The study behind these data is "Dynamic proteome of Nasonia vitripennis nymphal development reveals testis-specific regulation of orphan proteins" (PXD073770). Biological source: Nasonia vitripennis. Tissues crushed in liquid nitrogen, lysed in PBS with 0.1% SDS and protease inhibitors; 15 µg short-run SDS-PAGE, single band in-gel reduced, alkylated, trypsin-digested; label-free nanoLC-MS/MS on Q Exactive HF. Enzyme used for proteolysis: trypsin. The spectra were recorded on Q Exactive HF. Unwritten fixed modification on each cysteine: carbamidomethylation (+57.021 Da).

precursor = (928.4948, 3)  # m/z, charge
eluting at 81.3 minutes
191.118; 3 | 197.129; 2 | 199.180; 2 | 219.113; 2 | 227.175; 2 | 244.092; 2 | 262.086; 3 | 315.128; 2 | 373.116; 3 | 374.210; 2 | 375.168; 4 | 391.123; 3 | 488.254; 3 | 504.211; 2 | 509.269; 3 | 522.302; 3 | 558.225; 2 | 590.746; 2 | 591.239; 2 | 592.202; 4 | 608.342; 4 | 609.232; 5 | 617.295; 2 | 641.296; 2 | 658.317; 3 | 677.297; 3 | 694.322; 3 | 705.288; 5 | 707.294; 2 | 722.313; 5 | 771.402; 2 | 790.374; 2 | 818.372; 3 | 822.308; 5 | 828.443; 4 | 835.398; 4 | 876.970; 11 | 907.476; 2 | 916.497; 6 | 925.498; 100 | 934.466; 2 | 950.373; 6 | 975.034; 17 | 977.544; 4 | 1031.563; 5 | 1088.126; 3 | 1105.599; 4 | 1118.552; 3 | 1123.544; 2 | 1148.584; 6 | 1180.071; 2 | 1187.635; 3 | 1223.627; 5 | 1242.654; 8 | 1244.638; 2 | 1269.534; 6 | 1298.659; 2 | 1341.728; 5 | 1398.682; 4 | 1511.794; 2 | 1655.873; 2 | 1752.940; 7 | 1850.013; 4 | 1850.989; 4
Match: AFENM(+15.99)LIVPPGSGIVHQVNLEYLAR
Probability correct: 0.99
Chemical formula: C126H199N33O36S
Calculated mass: 2782.4476 Da
Bond coverage: 12 of 24
Protein match: Cytoplasmic aconitate hydratase (A0A7M7TAC9)
Precursor neutral mass: 2782.463 Da
Order not shown by the fragments: A1-F2, E3-M5, G11-I14, V18-E21, Y22-R25
Peak assignments: 522.302: y4, 977.544: y8, 1105.599: y9, 1242.654: y10, 1341.728: y11, 1655.873: y15, 828.443: y15^2, 1752.940: y16, 876.970: y16^2, 1850.013: y17, 925.498: y17^2, 975.034: y18^2, 1031.563: y19^2, 1088.126: y20^2, 219.113: b2, 609.232: b5, 722.313: b6, 835.398: b7, 934.466: b8, 374.210: y6-NH3^2, 916.497: y17-H2O^2, 592.202: b5-NH3, 658.317: b6-CH4SO, 705.288: b6-NH3, 771.402: b7-CH4SO, 818.372: b7-NH3, 191.118: a2, 694.322: a6, 197.129: internal VP, 199.180: internal LI-CO, 227.175: internal LI, 244.092: internal EN, 262.086: internal NM(+15.99), 375.168: internal NM(+15.99)L, 488.254: internal NM(+15.99)LI, 504.211: internal ENM(+15.99)L, 509.269: internal PPGSGI